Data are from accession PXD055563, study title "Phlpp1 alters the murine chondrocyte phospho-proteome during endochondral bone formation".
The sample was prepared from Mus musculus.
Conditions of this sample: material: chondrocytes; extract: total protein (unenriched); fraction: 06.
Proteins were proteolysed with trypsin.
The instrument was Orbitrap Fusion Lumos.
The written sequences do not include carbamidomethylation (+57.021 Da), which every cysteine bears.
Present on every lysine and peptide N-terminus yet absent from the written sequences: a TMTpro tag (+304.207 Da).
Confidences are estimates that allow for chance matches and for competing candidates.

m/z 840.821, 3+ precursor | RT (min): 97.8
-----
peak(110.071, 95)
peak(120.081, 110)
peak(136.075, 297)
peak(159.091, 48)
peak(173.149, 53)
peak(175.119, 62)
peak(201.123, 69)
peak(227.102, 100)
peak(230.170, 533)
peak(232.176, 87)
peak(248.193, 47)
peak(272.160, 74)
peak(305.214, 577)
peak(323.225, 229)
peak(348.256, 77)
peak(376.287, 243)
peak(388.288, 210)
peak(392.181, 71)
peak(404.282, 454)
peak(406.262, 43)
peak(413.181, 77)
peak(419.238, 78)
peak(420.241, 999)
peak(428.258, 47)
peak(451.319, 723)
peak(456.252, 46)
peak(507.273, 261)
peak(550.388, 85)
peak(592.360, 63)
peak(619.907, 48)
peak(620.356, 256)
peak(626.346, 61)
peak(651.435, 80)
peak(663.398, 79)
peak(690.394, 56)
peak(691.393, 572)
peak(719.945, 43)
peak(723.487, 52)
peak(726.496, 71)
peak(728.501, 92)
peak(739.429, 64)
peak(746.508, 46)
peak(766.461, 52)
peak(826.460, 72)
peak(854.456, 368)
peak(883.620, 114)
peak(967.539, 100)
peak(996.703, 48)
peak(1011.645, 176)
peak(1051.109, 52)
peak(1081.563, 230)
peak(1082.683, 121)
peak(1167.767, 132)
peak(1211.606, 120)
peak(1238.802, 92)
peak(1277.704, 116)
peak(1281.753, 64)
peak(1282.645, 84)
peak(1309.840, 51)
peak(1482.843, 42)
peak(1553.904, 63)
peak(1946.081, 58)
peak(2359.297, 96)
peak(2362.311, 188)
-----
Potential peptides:
1. N(deam)SIAYLDEAAGNLKK: 0.99
Calculated monoisotopic mass: 2519.4417 Da | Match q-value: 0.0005 | Protein: Collagen alpha-1(II) chain (Col2a1, P28481)
Matched peaks: {"immonium Y": 136.075, "internal SI": 201.123, "internal SIA": 272.160, "cleaved tag": 305.214, "internal YLD": 392.181, "b1": 420.241, "y1": 451.319, "b2": 507.273, "a3": 592.360, "y6++": 619.907, "b3": 620.356, "a4": 663.398, "b4": 691.393, "y8++": 719.945, "a5": 826.460, "b5": 854.456, "y2": 883.620, "b6": 967.539, "y3": 996.703, "y14++": 1051.109, "y5": 1167.767, "b8": 1211.606, "y6": 1238.802, "b9": 1282.645, "y7": 1309.840, "y9": 1553.904}